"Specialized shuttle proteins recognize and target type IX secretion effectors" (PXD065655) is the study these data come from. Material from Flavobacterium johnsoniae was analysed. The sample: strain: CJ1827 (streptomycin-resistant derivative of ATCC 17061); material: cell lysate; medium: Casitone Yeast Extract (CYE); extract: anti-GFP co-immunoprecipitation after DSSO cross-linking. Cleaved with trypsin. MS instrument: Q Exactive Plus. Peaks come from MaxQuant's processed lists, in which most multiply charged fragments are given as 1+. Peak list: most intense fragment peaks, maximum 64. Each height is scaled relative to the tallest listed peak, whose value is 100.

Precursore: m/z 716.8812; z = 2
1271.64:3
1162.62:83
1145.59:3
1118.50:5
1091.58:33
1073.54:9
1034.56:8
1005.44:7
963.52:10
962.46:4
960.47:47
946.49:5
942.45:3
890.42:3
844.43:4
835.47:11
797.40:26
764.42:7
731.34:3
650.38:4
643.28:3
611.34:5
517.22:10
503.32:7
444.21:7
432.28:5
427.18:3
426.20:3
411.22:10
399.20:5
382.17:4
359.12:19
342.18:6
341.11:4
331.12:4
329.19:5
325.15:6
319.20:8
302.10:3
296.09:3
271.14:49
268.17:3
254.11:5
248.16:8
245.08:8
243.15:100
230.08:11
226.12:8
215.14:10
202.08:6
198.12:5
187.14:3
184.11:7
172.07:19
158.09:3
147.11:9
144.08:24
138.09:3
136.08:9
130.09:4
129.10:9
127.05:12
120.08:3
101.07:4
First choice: [Carbamidomethyl]-NVAGAQANFALATK
Match confidence: 65%
Observed mass: 1431.748 Da
Peak assignments:
| m/z | ion |
|---|---|
| 147.11 | y1 |
| 248.16 | y2 |
| 319.20 | y3 |
| 432.28 | y4 |
| 503.32 | y5 |
| 650.38 | y6 |
| 764.42 | y7 |
| 835.47 | y8 |
| 963.52 | y9 |
| 1034.56 | y10 |
| 1091.58 | y11 |
| 1162.62 | y12 |
| 172.07 | b1 |
| 271.14 | b2 |
| 342.18 | b3 |
| 399.20 | b4 |
| 129.10 | y1-H2O |
| 130.09 | y1-NH3 |
| 1145.59 | y12-NH3 |
| 254.11 | b2-NH3 |
| 325.15 | b3-NH3 |
| 382.17 | b4-NH3 |
| 144.08 | a1 |
| 243.15 | a2 |
| 101.07 | Imm-Q |
| 120.08 | Imm-F |